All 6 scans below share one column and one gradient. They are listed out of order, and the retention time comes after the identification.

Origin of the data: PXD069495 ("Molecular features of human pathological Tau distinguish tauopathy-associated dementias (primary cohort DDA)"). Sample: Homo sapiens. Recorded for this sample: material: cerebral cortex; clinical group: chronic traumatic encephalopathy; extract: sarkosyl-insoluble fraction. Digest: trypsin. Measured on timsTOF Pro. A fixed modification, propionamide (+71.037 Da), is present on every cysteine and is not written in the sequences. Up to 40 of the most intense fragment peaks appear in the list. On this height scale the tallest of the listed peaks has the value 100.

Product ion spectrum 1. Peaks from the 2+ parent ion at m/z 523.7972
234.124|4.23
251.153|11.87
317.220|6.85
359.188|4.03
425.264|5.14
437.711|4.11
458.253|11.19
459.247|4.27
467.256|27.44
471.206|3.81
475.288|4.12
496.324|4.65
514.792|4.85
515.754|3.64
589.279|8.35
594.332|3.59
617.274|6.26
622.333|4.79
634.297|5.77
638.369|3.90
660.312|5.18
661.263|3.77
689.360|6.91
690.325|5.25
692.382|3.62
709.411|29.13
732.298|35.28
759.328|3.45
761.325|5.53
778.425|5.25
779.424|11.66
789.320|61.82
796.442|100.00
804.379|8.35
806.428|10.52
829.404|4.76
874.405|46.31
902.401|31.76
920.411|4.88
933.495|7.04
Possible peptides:
#1 IHSANVLHR: 99%
Fragment ions: {"b2": 251.15, "y3": 425.26, "y8-H2O^2": 458.25, "y8^2": 467.26, "precursor-H2O^2": 514.79, "b6": 622.33, "y5": 638.37, "y6-NH3": 692.38, "y6": 709.41, "y7-H2O": 778.43, "y7-NH3": 779.42, "y7": 796.44, "y8": 933.50}
Retention time: 1.8 min

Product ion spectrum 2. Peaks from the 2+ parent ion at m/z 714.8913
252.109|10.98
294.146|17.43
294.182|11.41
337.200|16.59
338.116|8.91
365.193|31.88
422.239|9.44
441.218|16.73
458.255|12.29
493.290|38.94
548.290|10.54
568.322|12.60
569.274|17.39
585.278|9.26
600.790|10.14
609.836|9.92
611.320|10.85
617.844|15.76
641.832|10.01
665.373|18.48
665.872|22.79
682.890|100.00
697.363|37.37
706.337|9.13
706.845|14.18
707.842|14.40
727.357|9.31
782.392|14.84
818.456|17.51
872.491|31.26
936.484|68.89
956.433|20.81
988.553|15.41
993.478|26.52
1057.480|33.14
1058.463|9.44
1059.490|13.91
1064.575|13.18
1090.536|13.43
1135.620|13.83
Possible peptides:
#1 GHGLKPLDVAFM[+15.9949]K: 99%
Fragment ions: {"b3": 252.11, "y2": 294.15, "b4": 365.19, "y3": 441.22, "b5": 493.29, "b11^2": 568.32, "y5": 611.32, "y11^2": 617.84, "b12^2": 641.83, "precursor-CH4SO^2": 682.89, "b8": 818.46, "y8": 936.48, "b10": 988.55, "y9": 1064.58, "b11": 1135.62}
Retention time: 39.7 min

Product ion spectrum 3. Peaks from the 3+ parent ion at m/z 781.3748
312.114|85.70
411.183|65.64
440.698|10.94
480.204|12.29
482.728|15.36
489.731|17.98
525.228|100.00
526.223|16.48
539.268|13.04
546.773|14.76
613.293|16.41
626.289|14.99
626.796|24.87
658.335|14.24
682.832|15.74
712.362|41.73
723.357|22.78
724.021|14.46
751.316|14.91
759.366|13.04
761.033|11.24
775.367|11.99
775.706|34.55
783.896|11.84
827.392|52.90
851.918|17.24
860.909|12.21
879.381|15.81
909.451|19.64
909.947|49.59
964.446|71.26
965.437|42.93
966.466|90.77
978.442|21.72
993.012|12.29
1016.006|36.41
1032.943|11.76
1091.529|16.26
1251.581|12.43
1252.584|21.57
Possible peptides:
#1 CHVNPEQVICIHDVSSTYR: 99%
Fragment ions: {"b2": 312.11, "b3": 411.18, "y8^2": 482.73, "b8^2": 489.73, "b4": 525.23, "y9^2": 539.27, "y5": 613.29, "y10^2": 626.29, "y11^2": 682.83, "y6": 712.36, "y12-H2O^2": 723.36, "b6": 751.32, "precursor-H2O^3": 775.37, "precursor-NH3^3": 775.71, "y7": 827.39, "y14-H2O^2": 851.92, "y14^2": 860.91, "b7": 879.38, "y15^2": 909.45, "y8": 964.45, "y16^2": 966.47, "b8": 978.44, "y17^2": 1016.01, "b9": 1091.53, "y10": 1251.58}
Retention time: 51.3 min

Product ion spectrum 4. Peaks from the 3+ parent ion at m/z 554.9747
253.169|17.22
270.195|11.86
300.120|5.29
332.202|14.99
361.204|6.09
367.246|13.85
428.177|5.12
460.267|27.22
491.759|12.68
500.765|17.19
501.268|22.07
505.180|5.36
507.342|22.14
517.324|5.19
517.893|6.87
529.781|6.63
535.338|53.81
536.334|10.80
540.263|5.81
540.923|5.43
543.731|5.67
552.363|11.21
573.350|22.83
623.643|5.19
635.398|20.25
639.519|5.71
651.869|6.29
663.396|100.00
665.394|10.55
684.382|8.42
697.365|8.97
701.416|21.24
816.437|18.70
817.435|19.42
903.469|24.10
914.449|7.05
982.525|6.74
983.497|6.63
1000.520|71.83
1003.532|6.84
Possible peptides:
#1 LRPPAQPSDQLVWR: 99%
Fragment ions: {"b2-NH3": 253.17, "b2": 270.20, "int PSD": 300.12, "b6^2": 332.20, "y2": 361.20, "b3": 367.25, "int QPSD": 428.18, "y3": 460.27, "y8-H2O^2": 491.76, "y8^2": 500.77, "a5": 507.34, "b5-H2O": 517.32, "b5": 535.34, "y4": 573.35, "a6": 635.40, "b12^2": 651.87, "b6": 663.40, "y5-NH3": 684.38, "y12^2": 697.37, "y5": 701.42, "y6": 816.44, "y6 13C": 817.44, "y7": 903.47, "y8-H2O": 982.53, "y8-NH3": 983.50, "y8": 1000.52}
Retention time: 50.7 min

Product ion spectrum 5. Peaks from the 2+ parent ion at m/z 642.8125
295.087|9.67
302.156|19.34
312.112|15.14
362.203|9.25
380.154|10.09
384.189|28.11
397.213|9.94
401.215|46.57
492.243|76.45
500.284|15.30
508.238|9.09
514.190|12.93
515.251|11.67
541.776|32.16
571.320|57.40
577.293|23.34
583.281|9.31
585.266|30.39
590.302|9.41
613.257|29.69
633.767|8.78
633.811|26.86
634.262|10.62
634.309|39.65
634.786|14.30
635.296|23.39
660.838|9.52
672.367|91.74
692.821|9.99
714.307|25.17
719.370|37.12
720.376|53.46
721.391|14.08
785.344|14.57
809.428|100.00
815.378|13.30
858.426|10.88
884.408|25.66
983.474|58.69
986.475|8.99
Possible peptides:
#1 MAVCHTAVPER: 99%
Fragment ions: {"b3": 302.16, "int CH": 312.11, "y3-NH3": 384.19, "y3": 401.22, "y8^2": 492.24, "y4": 500.28, "y9^2": 541.78, "y5": 571.32, "y10^2": 577.29, "a5": 585.27, "b5": 613.26, "precursor-H2O^2": 633.81, "precursor-H2O^2 13C": 634.31, "y6": 672.37, "b6": 714.31, "b7": 785.34, "y7": 809.43, "b8": 884.41, "y8": 983.47}
Retention time: 21.4 min

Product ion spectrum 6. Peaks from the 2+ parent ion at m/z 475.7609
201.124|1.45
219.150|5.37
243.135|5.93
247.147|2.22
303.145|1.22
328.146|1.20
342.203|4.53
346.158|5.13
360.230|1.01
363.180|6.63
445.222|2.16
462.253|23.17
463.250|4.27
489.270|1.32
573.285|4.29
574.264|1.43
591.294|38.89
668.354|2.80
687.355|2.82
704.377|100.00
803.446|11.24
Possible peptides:
#1 FVLEVMGR: 99%
Fragment ions: {"a2": 219.15, "int LE": 243.14, "b2": 247.15, "int VLE": 342.20, "y3-NH3": 346.16, "b3": 360.23, "y3": 363.18, "y4-NH3": 445.22, "y4": 462.25, "b4": 489.27, "y5-H2O": 573.29, "y5-NH3": 574.26, "y5": 591.29, "y6-NH3": 687.36, "y6": 704.38, "y7": 803.45}
Retention time: 59.8 min